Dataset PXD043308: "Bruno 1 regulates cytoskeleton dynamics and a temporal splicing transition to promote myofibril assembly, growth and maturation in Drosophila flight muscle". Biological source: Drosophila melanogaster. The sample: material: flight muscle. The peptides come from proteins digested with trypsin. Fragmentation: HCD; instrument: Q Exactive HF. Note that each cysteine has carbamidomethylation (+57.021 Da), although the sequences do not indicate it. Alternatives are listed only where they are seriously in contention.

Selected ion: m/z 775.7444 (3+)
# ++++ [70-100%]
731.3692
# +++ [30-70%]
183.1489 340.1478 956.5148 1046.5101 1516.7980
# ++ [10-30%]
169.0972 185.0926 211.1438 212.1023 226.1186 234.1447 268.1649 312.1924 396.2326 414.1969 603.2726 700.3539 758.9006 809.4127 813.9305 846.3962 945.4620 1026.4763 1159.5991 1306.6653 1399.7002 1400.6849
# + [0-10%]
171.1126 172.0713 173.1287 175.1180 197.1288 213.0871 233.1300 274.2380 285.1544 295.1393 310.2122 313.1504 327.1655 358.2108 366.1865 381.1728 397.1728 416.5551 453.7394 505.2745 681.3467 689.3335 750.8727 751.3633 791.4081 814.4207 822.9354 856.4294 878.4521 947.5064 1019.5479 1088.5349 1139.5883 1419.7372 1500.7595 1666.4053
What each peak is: 169.0972 int PA, 171.1126 int AV, 183.1489 int PI-CO, 185.0926 b2+, 211.1438 int PI, 213.0871 int DP, 226.1186 int PQ, 234.1447 y2+, 268.1649 int PAV, 285.1544 a3+, 295.1393 b3-H2O+, 313.1504 b3+, 327.1655 int PQT, 358.2108 int PIF, 366.1865 y6++, 397.1728 b4-NH3+, 414.1969 b4+, 505.2745 y4+, 681.3467 b7+, 731.3692 y6+, 758.9006 y13++, 791.4081 b8-H2O+, 809.4127 b8+, 813.9305 y14-H2O++, 814.4207 y14-NH3++, 822.9354 y14++, 846.3962 y7+, 945.4620 y8+, 947.5064 y17-H2O++, 956.5148 y17++, 1019.5479 b10+, 1046.5101 y9+, 1159.5991 y10+, 1306.6653 y11+, 1419.7372 y12+, 1516.7980 y13+
Putative peptide: SPQTPAVQPIFITVDPERDSK [confident]
Mods: none | Elemental formula: C103H165N27O34 | Calculated monoisotopic mass: 2324.2012 Da | Precursor error: +4.4 ppm | Backbone bonds with an ion: 14 of 20 | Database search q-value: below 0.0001 | Protein match: AT19154p (Scox, Q9VMX4) | Position in protein: 134-154 | Taxon: Drosophila melanogaster | Observed mass: 2324.211 Da